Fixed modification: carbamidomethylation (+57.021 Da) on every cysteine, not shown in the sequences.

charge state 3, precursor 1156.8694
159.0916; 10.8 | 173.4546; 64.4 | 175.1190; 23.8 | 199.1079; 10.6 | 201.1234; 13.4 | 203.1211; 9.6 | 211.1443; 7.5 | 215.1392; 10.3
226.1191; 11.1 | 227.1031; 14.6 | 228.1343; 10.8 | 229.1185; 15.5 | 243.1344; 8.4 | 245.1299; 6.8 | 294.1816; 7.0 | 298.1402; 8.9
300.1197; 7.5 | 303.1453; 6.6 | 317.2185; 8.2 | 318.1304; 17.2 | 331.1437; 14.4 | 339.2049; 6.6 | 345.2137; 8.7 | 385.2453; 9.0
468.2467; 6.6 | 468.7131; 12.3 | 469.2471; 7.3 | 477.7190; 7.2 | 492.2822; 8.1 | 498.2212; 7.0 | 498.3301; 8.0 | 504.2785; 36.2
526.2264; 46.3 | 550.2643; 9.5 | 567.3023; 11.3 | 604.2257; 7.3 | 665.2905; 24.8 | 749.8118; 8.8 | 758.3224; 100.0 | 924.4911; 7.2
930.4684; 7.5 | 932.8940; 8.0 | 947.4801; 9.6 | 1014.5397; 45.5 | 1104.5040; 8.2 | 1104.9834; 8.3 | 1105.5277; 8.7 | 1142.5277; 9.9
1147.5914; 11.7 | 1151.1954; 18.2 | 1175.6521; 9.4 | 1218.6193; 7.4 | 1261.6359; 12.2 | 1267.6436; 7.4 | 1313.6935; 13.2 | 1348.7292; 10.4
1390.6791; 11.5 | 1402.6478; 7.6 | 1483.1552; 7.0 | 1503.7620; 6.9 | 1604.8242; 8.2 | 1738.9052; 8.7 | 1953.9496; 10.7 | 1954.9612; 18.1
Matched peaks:
ion	m/z
imm. W	159.0916
y1	175.1190
internal SI	201.1234
internal TI	215.1392
internal IN	228.1343
internal LD	229.1185
internal IE	243.1344
b2-17	303.1453
b7^2	468.7131
y4	504.2785
b8^2	526.2264
b4	550.2643
b5	665.2905
b12-17^2	749.8118
b12^2	758.3224
b14^2	932.8940
y8	947.4801
y10	1147.5914
precursor-17^3	1151.1954
y11	1261.6359
y12	1390.6791
y23^2	1402.6478
b24^2	1483.1552
y13	1503.7620
y14	1604.8242
y16	1953.9496
y16+i	1954.9612
Peptide: YRTEDRDDTFTDWYTIENSINTLDSLER
Match probability: 90%
Mods: none | Chemical formula: C149H222N40O56 | Precursor error: +3.2 ppm | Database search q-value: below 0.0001 | Organism: Fusobacterium nucleatum

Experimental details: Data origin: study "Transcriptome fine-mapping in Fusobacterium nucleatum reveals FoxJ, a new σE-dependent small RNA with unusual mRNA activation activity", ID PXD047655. Organism(s): Fusobacterium nucleatum subsp. nucleatum ATCC 23726. Conditions of this sample: strain: ATCC 23726; material: cells; genome: NZ_CP028109.1. Enzyme: trypsin. Fragmentation was carried out by HCD, with Orbitrap Fusion as the instrument.